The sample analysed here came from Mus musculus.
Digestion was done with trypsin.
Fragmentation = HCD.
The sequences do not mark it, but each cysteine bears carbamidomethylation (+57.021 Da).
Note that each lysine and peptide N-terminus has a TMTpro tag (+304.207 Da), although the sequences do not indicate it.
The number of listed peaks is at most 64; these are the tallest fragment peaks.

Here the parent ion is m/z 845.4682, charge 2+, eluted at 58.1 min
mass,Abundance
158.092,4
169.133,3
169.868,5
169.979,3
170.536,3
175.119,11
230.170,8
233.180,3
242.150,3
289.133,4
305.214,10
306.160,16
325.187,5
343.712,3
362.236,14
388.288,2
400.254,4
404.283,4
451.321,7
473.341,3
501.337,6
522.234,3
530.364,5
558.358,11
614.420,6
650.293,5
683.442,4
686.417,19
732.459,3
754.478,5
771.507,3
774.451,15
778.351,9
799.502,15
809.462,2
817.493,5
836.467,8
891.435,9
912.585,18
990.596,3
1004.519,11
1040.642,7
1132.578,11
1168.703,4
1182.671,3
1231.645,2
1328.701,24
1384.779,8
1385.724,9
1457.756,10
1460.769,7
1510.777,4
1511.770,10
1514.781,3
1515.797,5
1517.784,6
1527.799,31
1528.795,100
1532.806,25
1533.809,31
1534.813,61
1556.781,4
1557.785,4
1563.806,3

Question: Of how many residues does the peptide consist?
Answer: 12 residues in total.

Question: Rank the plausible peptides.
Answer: {"GPVQLIQQSEMR": 0.99}

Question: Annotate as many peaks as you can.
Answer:
| m/z | ion |
|---|---|
| 158.09 | y1-NH3 |
| 175.12 | y1 |
| 289.13 | y2-NH3 |
| 305.21 | whole tag |
| 306.16 | y2 |
| 325.19 | internal PVQ |
| 362.24 | b1 |
| 522.23 | y4 |
| 530.36 | a3 |
| 558.36 | b3 |
| 650.29 | y5 |
| 686.42 | b4 |
| 771.51 | a5 |
| 778.35 | y6 |
| 799.50 | b5 |
| 836.47 | precursor-H2O(2+) |
| 891.44 | y7 |
| 912.59 | b6 |
| 1004.52 | y8 |
| 1040.64 | b7 |
| 1132.58 | y9 |
| 1168.70 | b8 |
| 1231.65 | y10 |
| 1328.70 | y11 |
| 1384.78 | b10 |

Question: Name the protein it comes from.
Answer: BTB/POZ domain-containing protein KCTD16 (Kctd16, Q5DTY9), residues 348 to 359.

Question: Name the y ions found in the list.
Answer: y1, y2, y4, y5, y6, y7, y8, y9, y10 and y11.

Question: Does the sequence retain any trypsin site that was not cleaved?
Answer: None were missed.